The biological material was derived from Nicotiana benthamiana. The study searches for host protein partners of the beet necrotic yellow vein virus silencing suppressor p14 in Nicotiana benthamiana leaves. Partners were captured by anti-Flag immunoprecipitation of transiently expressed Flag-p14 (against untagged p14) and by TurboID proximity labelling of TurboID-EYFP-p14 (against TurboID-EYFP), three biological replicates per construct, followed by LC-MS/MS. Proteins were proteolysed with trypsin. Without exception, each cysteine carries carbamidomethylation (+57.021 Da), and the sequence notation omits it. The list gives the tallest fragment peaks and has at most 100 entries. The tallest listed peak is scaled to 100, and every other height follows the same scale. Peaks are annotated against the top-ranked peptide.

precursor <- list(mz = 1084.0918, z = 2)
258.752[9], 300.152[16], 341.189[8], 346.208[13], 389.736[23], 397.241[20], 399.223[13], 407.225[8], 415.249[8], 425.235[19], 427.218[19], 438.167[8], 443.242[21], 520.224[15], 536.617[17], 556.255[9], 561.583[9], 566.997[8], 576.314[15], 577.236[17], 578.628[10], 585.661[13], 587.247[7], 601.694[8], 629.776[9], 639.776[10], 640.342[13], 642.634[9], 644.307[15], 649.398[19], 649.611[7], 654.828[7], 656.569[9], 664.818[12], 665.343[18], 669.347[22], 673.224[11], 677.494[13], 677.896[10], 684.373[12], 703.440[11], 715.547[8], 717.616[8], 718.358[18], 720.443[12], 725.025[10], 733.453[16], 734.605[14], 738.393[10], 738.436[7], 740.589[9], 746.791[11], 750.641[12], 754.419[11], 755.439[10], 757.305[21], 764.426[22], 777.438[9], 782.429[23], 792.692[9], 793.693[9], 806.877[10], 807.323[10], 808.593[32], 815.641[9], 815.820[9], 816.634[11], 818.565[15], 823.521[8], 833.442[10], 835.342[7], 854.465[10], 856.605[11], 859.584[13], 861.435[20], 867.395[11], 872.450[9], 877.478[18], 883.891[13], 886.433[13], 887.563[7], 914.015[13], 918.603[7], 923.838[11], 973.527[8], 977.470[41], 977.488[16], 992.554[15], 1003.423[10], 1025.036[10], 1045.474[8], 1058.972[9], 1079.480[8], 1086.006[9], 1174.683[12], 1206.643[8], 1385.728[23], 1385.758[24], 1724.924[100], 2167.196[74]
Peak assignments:
y9+ 977.470
y13+ 1385.758
y16+ +PEL 1724.924
b4+ 443.242
b6+ +PE 669.347
b7+ +L 782.429
b9+ +PL 992.554
y8-H2O+ 872.450
y13-H2O++ 684.373
y16-NH3++ 854.465
b4-H2O+ 425.235
b7-H2O+ 764.426
int IEG 300.152
int ETVP 427.218
Top hit: IETVPELPLVVSDSIEGIEK
How sure: 0.90
Runners-up: none close
Cleavages seen: 5 of 19 | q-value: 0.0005 | Residues the ladder does not order: I1-V4, P5-E6, P8-L9, S12-K20